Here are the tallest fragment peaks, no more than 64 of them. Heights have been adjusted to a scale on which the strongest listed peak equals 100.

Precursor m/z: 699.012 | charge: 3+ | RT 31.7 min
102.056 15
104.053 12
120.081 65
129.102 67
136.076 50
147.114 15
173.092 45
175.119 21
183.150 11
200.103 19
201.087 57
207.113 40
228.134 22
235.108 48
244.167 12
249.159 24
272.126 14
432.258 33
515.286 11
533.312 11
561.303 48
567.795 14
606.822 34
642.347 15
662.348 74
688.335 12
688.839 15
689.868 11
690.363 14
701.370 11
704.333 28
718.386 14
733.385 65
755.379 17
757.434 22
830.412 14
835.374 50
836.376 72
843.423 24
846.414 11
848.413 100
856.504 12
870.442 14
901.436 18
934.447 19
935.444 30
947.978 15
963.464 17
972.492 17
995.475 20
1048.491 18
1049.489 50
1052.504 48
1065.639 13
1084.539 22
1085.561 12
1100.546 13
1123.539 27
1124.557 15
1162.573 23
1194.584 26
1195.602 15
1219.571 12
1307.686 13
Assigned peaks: 175.12 (y(1) +R), 432.26 (y(4) +SGL), 561.30 (y(5) +E), 662.35 (y(6) +T), 733.39 (y(7) +A), 848.41 (y(8) +D), 995.48 (y(9) +F), 1052.50 (y(10) +G), 1123.54 (y(11) +A), 1194.58 (y(12) +A), 718.39 (y(14) 2+ +KL), 947.98 (y(18) 2+), 201.09 (b(2) +AE), 272.13 (b(3) +A), 901.44 (b(8)), 972.49 (b(9) +A), 1100.55 (b(11) +AG), 830.41 (y(8)-H2O), 173.09 (a(2)), 200.10 (int(AQ)), 102.06 (immonium E), 104.05 (immonium M), 120.08 (immonium F)
Candidate peptides:
1. AEAQMEKLAAGFDATESGLR, probability 0.99
Modifications: none
Formula: C88H143N25O32S
Calculated mass: 2094.0052 Da
Bonds covered: 13 of 19
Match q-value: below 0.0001
Protein: Peptidyl-prolyl cis-trans isomerase (Celly_0136, F0RG11)
Organism: Cellulophaga lytica
Neutral mass: 2094.014 Da
Order not fixed by the main ion series: A1-E2, Q4-E6, K7-L8, S17-L19

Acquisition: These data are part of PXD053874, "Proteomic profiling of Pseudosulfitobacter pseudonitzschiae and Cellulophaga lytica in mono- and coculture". The study covers Cellulophaga lytica and Pseudosulfitobacter pseudonitzschiae. Conditions of this sample: material: cells from agar colonies; medium: RMAR agar (1.2% agar). Proteins were cut into peptides with trypsin. Instrument: Orbitrap Exploris 480 (fragmentation by HCD).